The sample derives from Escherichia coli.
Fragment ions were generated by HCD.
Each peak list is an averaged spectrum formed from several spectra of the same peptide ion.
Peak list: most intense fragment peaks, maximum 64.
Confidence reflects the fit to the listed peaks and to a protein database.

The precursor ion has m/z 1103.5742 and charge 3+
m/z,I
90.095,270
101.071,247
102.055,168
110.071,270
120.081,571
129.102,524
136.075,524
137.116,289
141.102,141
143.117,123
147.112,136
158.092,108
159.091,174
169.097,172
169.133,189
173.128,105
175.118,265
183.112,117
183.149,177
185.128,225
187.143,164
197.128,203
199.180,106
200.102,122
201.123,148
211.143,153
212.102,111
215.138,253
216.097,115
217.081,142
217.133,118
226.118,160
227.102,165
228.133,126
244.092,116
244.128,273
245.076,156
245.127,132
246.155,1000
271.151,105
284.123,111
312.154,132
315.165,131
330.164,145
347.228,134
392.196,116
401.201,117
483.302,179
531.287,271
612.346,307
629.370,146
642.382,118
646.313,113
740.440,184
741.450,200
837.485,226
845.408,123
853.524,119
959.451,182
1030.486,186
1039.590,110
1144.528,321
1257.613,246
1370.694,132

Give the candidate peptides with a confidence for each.
  NRVLEKIADELEAQSEIILNANAQDVADAR - 0.99

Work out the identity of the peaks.
| m/z | ion |
|---|---|
| 246.155 | y(2) |
| 1144.528 | y(11) |
| 612.346 | b(5) |
| 531.287 | y(5) |
| 175.118 | y(1) |
| 101.071 | immonium Q |
| 1257.613 | y(12) |
| 1030.486 | y(10) |
| 740.440 | b(6) |
| 959.451 | y(9) |
| 483.302 | b(4) |
| 102.055 | immonium E |
| 330.164 | internal SEI |
| 312.154 | internal SEI-H2O |
| 1370.694 | y(13) |
| 845.408 | y(8) |
| 853.524 | b(7) |
| 646.313 | y(6) |
| 1039.590 | b(9) |
| 158.092 | y(1)-NH3 |
| 271.151 | b(2) |

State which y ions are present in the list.
y1, y2, y5, y6, y8, y9, y10, y11, y12 and y13.